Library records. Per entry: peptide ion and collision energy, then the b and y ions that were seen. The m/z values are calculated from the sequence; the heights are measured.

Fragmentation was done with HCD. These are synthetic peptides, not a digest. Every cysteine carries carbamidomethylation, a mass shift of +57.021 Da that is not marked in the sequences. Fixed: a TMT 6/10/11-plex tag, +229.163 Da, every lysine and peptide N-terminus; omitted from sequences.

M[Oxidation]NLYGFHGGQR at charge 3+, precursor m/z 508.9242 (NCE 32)
[
175.119,134 <y1>;
277.643,790 <y5(2+)>;
303.178,30 <y2>;
351.178,119 <y6(2+)>;
360.199,75 <y3>;
377.206,30 <b1>;
379.688,164 <y7(2+)>;
417.220,999 <y4>;
461.220,89 <y8(2+)>;
491.249,403 <b2>;
554.279,567 <y5>;
554.776,45 <b7(2+)>;
574.783,30 <y10(2+)>;
583.287,30 <b8(2+)>;
604.333,298 <b3>;
611.797,15 <b9(2+)>;
701.348,119 <y6>;
758.369,567 <y7>;
767.396,75 <b4>;
824.417,253 <b5>;
921.433,164 <y8>;
971.486,194 <b6>
]

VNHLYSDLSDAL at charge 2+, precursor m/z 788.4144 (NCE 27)
[
132.102,20 <y1>;
203.139,30 <y2>;
329.239,20 <b1>;
405.198,30 <y4>;
472.264,40 <b6(2+)>;
518.282,10 <y5>;
529.777,480 <b7(2+)>;
580.340,70 <b3>;
586.319,210 <b8(2+)>;
629.835,170 <b9(2+)>;
687.349,999 <b10(2+)>;
693.424,130 <b4>;
722.867,569 <b11(2+)>;
856.488,100 <b5>;
943.520,30 <b6>;
1058.547,60 <b7>;
1171.631,50 <b8>;
1258.663,20 <b9>
]

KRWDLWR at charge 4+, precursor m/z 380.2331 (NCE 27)
[
175.119,120 <y1>;
248.515,60 <b2(3+)>;
294.218,20 <b1(2+)>;
348.883,999 <b4(3+)>;
361.198,180 <y2>;
372.268,40 <b2(2+)>;
386.578,30 <b5(3+)>;
448.604,60 <b6(3+)>;
474.282,300 <y3>;
522.821,10 <b4(2+)>;
579.363,10 <b5(2+)>;
589.309,30 <y4>;
775.389,10 <y5>
]

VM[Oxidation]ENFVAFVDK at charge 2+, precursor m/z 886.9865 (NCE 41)
[
329.239,500 <b1>;
376.276,999 <y1>;
476.274,30 <b2>;
491.303,250 <y2>;
590.371,140 <y3>;
605.317,30 <b3>;
719.360,50 <b4>;
737.440,170 <y4>;
808.477,220 <y5>;
866.428,40 <b5>;
907.545,80 <y6>;
965.496,30 <b6>;
1054.613,30 <y7>;
1168.656,20 <y8>;
1183.602,10 <b8>;
1297.699,10 <y9>
]

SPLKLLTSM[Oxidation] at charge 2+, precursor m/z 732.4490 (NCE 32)
[
166.053,70 <y1>;
253.085,80 <y2>;
317.202,509 <b1>;
354.133,60 <y3>;
442.802,190 <b4(2+)>;
467.217,20 <y4>;
499.344,420 <b5(2+)>;
527.339,50 <b3>;
555.886,999 <b6(2+)>;
574.352,90 <y8(2+)>;
580.301,20 <y5>;
606.410,969 <b7(2+)>;
649.926,599 <b8(2+)>;
884.597,70 <b4>;
937.559,40 <y6>;
997.681,90 <b5>;
1050.643,10 <y7>;
1110.765,90 <b6>;
1147.696,250 <y8>;
1211.813,50 <b7>;
1298.845,10 <b8>
]